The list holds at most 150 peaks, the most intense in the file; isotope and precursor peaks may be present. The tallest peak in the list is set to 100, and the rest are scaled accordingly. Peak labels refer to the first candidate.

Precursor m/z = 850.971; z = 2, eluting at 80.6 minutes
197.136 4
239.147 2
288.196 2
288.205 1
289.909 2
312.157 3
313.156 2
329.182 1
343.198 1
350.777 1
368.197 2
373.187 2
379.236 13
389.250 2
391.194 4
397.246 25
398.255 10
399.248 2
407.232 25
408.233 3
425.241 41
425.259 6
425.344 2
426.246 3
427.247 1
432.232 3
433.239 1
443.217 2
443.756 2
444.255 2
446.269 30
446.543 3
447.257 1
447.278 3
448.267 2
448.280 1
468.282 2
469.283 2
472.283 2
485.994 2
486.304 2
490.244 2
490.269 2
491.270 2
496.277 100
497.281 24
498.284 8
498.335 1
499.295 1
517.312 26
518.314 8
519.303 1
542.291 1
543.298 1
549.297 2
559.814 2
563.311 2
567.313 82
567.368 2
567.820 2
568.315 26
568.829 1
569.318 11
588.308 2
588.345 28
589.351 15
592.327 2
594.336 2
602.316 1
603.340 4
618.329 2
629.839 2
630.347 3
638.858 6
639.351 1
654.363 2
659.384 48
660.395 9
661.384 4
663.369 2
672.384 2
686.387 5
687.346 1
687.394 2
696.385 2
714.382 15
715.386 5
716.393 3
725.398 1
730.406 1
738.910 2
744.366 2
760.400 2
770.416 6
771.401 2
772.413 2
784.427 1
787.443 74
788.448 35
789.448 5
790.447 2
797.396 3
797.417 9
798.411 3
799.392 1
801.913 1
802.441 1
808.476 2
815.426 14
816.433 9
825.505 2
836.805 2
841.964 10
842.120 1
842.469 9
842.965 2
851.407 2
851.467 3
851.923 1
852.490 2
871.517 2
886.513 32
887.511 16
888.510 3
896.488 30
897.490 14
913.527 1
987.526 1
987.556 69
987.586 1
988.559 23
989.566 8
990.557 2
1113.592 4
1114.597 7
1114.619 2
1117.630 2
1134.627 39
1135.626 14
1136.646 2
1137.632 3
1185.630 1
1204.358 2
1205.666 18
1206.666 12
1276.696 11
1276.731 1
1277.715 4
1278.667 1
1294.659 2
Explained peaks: 496.277 b_5; 567.313 b_6; 787.443 y_8; 987.556 y_10; 659.384 y_7; 425.241 b_4; 1134.627 y_11; 788.448 y_8 iso1; 886.513 y_9; 896.488 b_9-H2O; 446.269 y_4; 588.345 y_6; 517.312 y_5; 568.315 b_6 iso1; 407.232 b_4-H2O; 397.246 a_4; 497.281 b_5 iso1; 988.559 y_10 iso1; 1205.666 y_12; 887.511 y_9 iso1; 589.351 y_6 iso1; 714.382 b_7; 1135.626 y_11 iso1; 815.426 b_8; 897.490 b_9-H2O iso1; 1206.666 y_12 iso1; 1276.696 y_13; 569.318 b_6 iso2; 841.964 precursor-H2O^2; 842.469 precursor-H2O^2 iso1; 797.417 b_8-H2O; 816.433 b_8 iso1; 518.314 y_5 iso1; 989.566 y_10 iso2; 498.284 b_5 iso2; 770.416 y_8-NH3; 638.858 y_13^2; 715.386 b_7 iso1; 686.387 y_14-H2O^2; 789.448 y_8 iso2; 603.340 y_12^2; 1113.592 b_11; 716.393 b_7 iso2; 426.246 b_4 iso1; 888.510 y_9 iso2; 798.411 b_8-NH3; 630.347 y_13-NH3^2; 408.233 b_4-H2O iso1; 312.157 b_3; 842.965 precursor-H2O^2 iso2; 1294.659 b_14-H2O; 738.910 y_15^2; 549.297 b_6-H2O; 389.250 y_3; 443.756 y_9^2; 444.255 y_9^2 iso1; 468.282 a_5; 629.839 y_13-H2O^2; 594.336 y_12-H2O^2; 790.447 y_8 iso3; 427.247 b_4 iso2; 288.205 y_2; 329.182 internal TVQ; 343.198 internal SIAA; 730.406 y_15-NH3^2; 499.295 y_5-H2O
Matches:
1. (pyro)-QISIAAFTVQAAAGTLR (0.99)
Molecular formula: C76H125N21O23; Calculated monoisotopic mass: 1699.9257 Da; Matched intensity: 84%; Bond coverage: 14 of 16; Protein match: glutamate carboxypeptidase II (FOLH1, F1MUP1); Order taken from the database: Q1-I2, L16-R17

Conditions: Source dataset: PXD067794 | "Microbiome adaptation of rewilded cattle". The biological source of the sample is Bos taurus. Sample conditions: material: feces; setting: rewilded free-ranging herd, forest and coastal foraging; extract: microbial cell protein, in-gel tryptic digest. The digesting enzyme was trypsin. Instrument: timsTOF Pro.